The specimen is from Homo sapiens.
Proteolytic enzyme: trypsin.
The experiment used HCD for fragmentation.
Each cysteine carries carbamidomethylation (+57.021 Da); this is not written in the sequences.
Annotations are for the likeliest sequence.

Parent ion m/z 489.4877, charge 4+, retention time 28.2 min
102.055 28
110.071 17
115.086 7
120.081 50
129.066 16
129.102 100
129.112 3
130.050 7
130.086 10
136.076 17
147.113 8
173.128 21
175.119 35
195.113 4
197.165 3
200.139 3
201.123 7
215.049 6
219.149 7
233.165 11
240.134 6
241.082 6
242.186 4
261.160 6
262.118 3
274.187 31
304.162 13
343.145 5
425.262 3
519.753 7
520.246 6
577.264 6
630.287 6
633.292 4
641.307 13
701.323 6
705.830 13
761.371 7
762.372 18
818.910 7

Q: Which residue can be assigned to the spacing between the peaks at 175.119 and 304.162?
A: Subtraction gives 129.043, which matches the residue mass of glutamate (E) (129.043).

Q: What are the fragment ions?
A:
imm. E	102.055
imm. F	120.081
imm. R	129.112
y1	175.119
y2	304.162
y8++	519.753
y4	520.246
y9++	577.264
y10++	641.307
y11++	705.830
y12++	762.372
y13++	818.910

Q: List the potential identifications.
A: ACSLLEKDRNFTSEER
Estimated confidence: 0.99

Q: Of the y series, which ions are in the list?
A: y1, y2, y4, y8, y9, y10, y11, y12 and y13.

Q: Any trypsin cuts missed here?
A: 2 (after K7 and R9).